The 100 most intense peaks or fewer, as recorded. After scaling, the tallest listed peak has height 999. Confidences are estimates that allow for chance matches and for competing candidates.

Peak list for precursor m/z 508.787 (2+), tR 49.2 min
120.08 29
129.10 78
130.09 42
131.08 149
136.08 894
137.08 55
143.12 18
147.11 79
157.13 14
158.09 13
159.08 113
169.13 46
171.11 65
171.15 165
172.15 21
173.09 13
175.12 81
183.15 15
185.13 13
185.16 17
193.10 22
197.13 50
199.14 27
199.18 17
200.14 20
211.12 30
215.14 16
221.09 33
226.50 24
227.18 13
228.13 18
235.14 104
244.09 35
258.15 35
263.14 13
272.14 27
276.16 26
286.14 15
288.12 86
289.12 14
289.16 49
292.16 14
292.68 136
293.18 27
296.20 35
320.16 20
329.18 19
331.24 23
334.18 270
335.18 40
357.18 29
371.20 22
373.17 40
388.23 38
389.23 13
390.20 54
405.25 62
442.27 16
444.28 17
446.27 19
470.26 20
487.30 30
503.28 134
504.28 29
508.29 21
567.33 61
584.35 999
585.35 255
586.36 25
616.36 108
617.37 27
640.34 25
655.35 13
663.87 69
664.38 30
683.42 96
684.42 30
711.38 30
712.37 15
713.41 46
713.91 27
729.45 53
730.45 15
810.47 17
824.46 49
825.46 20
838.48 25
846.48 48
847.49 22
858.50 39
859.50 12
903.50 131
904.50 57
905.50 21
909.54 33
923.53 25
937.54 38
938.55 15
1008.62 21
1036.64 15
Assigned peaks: 147.11 y1; 331.24 y3; 446.27 y4; 503.28 y5; 616.36 y6; 729.45 y7; 858.50 y8; 159.08 b2; 288.12 b3; 129.10 y1-H2O; 130.09 y1-NH3; 131.08 a2; 289.12 b3 M+1; 504.28 y5 M+1; 617.37 y6 M+1; 730.45 y7 M+1; 859.50 y8 M+1
Shortlist:
1) SAELIGDAIK (prob. 99%)
Molecular formula: C44H77N11O16
Share of listed intensity explained: 16%
Cleavages seen: 7 of 9
Probably mixed in: LGYVPVVNR, charge 2, m/z 508.80; its peaks: 171.11 b2; 175.12 y1; 334.18 b3; 388.23 y3; 487.30 y4; 584.35 y5; 683.42 y6; 846.48 y7; 903.50 y8

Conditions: Source species: Sporothrix sp. Enzyme: trypsin. Instrument used: Orbitrap Exploris 480. Fragmentation used: HCD.